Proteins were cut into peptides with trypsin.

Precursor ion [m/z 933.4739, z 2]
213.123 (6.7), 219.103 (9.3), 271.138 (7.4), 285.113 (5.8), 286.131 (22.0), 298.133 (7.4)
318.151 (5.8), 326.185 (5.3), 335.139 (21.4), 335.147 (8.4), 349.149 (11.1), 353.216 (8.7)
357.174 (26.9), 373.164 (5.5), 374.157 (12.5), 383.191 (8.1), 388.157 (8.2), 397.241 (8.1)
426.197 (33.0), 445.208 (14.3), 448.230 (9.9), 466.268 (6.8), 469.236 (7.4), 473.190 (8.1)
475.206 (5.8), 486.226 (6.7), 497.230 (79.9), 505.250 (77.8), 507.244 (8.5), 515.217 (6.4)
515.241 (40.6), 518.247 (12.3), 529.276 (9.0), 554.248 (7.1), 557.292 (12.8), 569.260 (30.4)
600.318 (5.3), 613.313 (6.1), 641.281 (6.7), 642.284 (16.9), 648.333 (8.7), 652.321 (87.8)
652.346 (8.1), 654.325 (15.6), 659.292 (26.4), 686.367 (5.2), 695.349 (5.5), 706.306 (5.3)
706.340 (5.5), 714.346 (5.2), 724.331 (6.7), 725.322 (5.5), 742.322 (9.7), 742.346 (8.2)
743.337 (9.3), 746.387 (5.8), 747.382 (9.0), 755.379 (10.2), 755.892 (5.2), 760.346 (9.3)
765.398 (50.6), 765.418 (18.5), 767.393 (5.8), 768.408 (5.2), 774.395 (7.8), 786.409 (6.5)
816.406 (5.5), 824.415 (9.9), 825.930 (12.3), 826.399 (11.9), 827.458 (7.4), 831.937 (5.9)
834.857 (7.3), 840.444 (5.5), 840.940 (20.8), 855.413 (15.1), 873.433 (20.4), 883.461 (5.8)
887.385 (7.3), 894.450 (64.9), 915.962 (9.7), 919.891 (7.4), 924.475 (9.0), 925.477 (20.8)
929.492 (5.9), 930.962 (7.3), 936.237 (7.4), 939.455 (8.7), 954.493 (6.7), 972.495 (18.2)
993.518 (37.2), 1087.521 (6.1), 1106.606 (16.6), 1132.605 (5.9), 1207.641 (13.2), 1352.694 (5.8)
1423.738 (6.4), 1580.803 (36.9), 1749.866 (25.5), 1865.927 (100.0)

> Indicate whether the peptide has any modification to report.
Yes. The peptide carries the following: carbamidomethylation on C17.

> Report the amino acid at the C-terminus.
R (arginine).

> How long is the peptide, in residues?
18 residues long.

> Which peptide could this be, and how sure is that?
DAVASAGSTLVELFGLC(cam)R
Estimated confidence: 99%
Runners-up: none in contention

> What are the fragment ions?
precursor 1865.927, y5 652.321, b6-H2O 497.230, y4 505.250, y7 894.450, y6 765.398, b6 515.241, y8 993.518, y15 1580.803, b5-H2O 426.197, b4 357.174, b8 659.292, b10 873.433, b11 972.495, y9 1106.606, b10-H2O 855.413, y10 1207.641, y14²⁺ 755.379, y3 448.230, b9 760.346, precursor-H2O²⁺ 924.475, y2 335.147, b9-H2O 742.346, b7-H2O 554.248, b8-H2O 641.281, b11-H2O 954.493, y16-NH3²⁺ 831.937, y14-H2O²⁺ 746.387, y16²⁺ 840.444

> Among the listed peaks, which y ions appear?
y2, y3, y4, y5, y6, y7, y8, y9, y10, y14, y15 and y16.

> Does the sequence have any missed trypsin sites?
No, none.